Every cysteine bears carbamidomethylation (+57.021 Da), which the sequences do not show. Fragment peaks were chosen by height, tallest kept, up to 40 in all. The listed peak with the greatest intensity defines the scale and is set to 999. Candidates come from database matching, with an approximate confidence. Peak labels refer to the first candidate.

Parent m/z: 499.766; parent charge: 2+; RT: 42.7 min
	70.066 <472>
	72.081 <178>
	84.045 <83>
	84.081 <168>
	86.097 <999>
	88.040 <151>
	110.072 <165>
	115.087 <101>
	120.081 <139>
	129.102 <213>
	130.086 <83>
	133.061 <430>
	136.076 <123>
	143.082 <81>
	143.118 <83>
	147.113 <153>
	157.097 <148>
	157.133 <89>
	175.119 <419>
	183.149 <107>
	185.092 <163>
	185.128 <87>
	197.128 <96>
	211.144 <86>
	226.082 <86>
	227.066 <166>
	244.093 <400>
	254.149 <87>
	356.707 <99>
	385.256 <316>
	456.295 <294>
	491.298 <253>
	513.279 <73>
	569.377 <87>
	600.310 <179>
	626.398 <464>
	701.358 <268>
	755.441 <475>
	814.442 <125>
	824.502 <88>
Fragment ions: y1 +R (175.119) | y3 +PL (385.256) | y4 +A (456.295) | y5 +L (569.377) | y6 +G (626.398) | y7 +E (755.441) | b2 +DQ (244.093) | b2-H2O (226.082) | b2-NH3 (227.066) | a1 (88.040) | internal LA-CO (157.133) | internal PL-CO (183.149) | internal LA (185.128) | internal PL (211.144) | imm P (70.066) | imm E-H2O (84.045) | imm L/I (86.097)
Proposed peptides:
  DQEGLAPLR | 0.99
Mods: none
Calculated mass: 997.5193 Da
Bonds covered: 6 of 8
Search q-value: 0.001
Order not fixed by the main ion series: D1-Q2, P7-L8

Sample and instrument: The material is from Methylocystis hydrogenophila. Conditions of this sample: strain: SC2; material: cells. Protease used: trypsin. Instrument of acquisition: Q Exactive.